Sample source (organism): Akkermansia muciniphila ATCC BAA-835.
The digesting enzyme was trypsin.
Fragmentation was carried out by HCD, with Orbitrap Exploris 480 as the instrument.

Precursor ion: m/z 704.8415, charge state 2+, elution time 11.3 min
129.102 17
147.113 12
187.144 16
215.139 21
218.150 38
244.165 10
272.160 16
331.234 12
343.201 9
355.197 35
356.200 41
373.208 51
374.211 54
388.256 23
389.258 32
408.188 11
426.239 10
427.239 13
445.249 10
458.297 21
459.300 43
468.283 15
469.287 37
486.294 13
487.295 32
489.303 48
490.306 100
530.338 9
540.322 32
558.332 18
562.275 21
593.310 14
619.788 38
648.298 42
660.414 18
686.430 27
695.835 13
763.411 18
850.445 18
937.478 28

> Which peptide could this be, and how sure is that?
LGN(+0.98)GESSGLGKTCGK (high, 98%)

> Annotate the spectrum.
{"y(1)-H2O": 129.102, "y(1)": 147.113, "y(8)-H2O++": 373.208, "y(4)": 408.188, "y(12)++": 562.275, "y(6)": 593.310, "y(13)++": 619.788, "y(14)++": 648.298, "p-H2O++": 695.835, "y(8)": 763.411, "y(9)": 850.445, "y(10)": 937.478}

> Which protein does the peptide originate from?
Large ribosomal subunit protein uL15 (rplO, B2UQM8), residues 20 to 34.

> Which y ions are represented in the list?
y1, y4, y6, y8, y9, y10, y12, y13 and y14.

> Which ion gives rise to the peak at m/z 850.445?
mz=850.445; ion=y(9); description=the last 9 residues (SGLGKTCGK), charge 1+

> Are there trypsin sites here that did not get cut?
1 altogether: after K11.